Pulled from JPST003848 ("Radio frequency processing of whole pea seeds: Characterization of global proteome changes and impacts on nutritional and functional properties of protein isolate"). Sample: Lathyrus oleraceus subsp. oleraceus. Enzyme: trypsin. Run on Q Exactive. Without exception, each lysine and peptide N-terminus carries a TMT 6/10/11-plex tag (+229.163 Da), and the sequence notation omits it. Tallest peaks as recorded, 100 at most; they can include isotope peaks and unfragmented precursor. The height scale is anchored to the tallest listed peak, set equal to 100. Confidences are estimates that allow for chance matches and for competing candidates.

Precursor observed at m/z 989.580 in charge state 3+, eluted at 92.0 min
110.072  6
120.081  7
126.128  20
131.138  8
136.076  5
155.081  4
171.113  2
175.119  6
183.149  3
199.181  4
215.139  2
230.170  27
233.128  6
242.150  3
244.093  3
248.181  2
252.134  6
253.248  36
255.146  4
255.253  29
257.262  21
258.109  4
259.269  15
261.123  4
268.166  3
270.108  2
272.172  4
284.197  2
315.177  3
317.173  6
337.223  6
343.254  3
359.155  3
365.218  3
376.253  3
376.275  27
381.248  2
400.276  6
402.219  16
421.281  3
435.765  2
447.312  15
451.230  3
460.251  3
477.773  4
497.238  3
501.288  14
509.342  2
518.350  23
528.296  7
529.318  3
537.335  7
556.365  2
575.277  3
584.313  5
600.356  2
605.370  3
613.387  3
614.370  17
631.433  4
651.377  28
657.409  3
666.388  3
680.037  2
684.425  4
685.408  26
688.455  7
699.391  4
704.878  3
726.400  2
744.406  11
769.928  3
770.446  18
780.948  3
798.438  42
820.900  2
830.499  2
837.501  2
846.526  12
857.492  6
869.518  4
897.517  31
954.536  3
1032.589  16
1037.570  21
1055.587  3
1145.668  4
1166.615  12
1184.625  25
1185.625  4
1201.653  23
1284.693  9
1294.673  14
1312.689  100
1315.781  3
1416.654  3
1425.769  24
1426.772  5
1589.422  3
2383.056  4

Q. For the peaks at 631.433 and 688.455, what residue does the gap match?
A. Measured gap 57.022 versus residue mass 57.021: a match to glycine (G).

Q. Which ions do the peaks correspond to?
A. y1+ +K at 376.275; y2+ +A at 447.312; y3+ +A at 518.350; y4+ +I at 631.433; y5+ +G at 688.455; y7+ +GT at 846.526; y9+ +GE at 1032.589; y10+ +I at 1145.668; y12+ +GL at 1315.781; b1+ +L at 343.254; b2+ +G at 400.276; b3+ +H at 537.335; b4+ +N at 651.377; b5+ +F at 798.438; b6+ +V at 897.517; b7+ +G at 954.536; b7++ at 477.773; b8+ +T at 1055.587; b8++ at 528.296; b9+ +E at 1184.625; b10+ +Q at 1312.689; b11+ +I at 1425.769; b12++ +L at 769.928; b8-H2O+ at 1037.570; b9-H2O+ at 1166.615; b10-H2O+ at 1294.673; b11-NH3++ at 704.878; a3+ at 509.342; a5+ at 770.446; a6+ at 869.518; a10+ at 1284.693; int. LG at 171.113; int. QI at 242.150; int. GEG at 244.093; int. EQ at 258.109; int. LLG at 284.197; int. TEQ at 359.155; Imm-H at 110.072; Imm-F at 120.081; whole tag at 230.170; reporter at 126.128; reporter at 131.138; b9+ M+1 at 1185.625; b11+ M+1 at 1426.772

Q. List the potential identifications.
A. LGHNFVGTEQILLGLIGEGTGIAAK
Conf.: almost certain

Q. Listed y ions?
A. y1, y2, y3, y4, y5, y7, y9, y10 and y12.

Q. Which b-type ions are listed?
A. b1, b2, b3, b4, b5, b6, b7, b8, b9, b10, b11 and b12.

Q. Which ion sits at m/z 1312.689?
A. m/z: 1312.689 | Ion: b10+ | Description: the first 10 residues (LGHNFVGTEQ), charge 1+